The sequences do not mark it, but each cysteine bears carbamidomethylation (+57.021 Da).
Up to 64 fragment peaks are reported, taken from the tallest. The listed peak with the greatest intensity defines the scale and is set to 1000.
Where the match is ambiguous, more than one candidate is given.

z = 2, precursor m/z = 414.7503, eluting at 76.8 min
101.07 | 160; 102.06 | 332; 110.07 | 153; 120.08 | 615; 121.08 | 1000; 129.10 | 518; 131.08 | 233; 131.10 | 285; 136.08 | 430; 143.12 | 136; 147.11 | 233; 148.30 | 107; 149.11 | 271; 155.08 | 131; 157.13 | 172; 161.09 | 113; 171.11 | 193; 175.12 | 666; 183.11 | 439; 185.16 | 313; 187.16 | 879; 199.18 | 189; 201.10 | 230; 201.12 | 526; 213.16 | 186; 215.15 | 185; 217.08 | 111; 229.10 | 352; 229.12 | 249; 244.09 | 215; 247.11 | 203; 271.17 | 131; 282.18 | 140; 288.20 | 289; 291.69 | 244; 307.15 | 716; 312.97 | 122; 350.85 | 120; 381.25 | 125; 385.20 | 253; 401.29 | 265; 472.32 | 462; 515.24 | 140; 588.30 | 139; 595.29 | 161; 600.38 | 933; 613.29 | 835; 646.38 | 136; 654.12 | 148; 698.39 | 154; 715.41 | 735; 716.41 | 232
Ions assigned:
* 600.38 = y5+
* 715.41 = y6+
* 175.12 = y1+
* 201.12 = a2+
* 472.32 = y4+
* 288.20 = y2+
* 401.29 = y3+
* 229.12 = b2+
* 101.07 = imm Q
* 698.39 = y6-NH3+
Interpretation: LDQALIR
Probability: 70%
Lower-ranked matches: LDQALLR (25%)
These differ only by I and L, which have the same mass.
Measured neutral mass: 827.486 Da

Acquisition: The sample originates from Physcomitrium patens. Digestion protease: trypsin. The fragmentation method was HCD, and the measurements were made on Q Exactive.